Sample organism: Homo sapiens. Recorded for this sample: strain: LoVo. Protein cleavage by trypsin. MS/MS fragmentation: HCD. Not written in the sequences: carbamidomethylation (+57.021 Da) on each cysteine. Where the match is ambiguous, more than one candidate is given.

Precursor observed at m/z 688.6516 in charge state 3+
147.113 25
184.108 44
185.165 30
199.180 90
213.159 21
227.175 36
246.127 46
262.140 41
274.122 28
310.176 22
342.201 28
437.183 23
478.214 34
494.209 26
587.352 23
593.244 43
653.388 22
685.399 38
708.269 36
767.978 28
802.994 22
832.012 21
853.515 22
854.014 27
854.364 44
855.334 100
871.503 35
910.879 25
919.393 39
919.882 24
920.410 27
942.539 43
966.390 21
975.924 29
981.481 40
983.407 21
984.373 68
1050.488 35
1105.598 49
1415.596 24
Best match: ILNNGHAFNVEFDDSQ(deam)DK
Posterior probability: 99%
Next best: none close
Formula: C89H130N24O33
Theoretical neutral mass: 2062.9232 Da
Explained intensity: 45%
Bond coverage: 11 of 17
Protein match: Carbonic anhydrase 2 (CA2, P00918)
Residues: 59-76
Residues the ladder does not order: N3-H6, A7-N9, S15-Q16
Annotated peaks: 147.113 -> y1, 262.140 -> y2, 478.214 -> y4, 593.244 -> y5, 708.269 -> y6, 855.334 -> y7, 984.373 -> y8, 1415.596 -> y12, 919.393 -> y16²⁺, 975.924 -> y17²⁺, 227.175 -> b2, 981.481 -> b9, 910.879 -> y16-NH3²⁺, 199.180 -> a2